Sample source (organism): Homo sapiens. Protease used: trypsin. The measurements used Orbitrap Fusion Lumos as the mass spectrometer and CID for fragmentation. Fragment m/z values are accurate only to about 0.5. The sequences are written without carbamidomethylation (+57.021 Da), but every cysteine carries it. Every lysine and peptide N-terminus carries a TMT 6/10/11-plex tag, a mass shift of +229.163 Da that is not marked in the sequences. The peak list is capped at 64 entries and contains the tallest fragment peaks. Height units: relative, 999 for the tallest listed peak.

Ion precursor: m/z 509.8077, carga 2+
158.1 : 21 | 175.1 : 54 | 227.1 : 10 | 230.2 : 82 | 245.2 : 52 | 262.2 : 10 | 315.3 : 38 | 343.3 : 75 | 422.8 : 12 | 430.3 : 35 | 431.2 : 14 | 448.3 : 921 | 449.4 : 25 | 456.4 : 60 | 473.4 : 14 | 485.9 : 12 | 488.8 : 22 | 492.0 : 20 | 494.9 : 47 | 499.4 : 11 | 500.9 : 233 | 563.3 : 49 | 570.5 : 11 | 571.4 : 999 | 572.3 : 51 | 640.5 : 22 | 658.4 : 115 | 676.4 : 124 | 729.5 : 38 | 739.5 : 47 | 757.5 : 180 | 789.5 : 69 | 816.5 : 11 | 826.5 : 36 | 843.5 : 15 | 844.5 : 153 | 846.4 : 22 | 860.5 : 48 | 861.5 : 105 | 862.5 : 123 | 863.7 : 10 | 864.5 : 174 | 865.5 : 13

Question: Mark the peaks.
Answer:
175.1 y1 +R
262.2 y2 +S
448.3 y4 +SV
563.3 y5 +D
676.4 y6 +L
456.4 b2 +LL
571.4 b3 +D
757.5 b5 +SV
844.5 b6 +S
158.1 y1-NH3
245.2 y2-NH3
430.3 y4-H2O
640.5 b4-H2O
739.5 b5-H2O
826.5 b6-H2O
315.3 a1
729.5 a5
658.4 b4 or y6-H2O
500.9 precursor-H2O^2
449.4 y4 isotope
572.3 b3 isotope

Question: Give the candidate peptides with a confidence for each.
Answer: LLDSVSR (0.99)

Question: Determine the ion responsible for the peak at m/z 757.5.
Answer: m/z 757.5 = b5; the first 5 residues (LLDSV), charge 1+.

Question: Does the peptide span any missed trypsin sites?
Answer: None.

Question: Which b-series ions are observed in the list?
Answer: b2, b3, b5 and b6.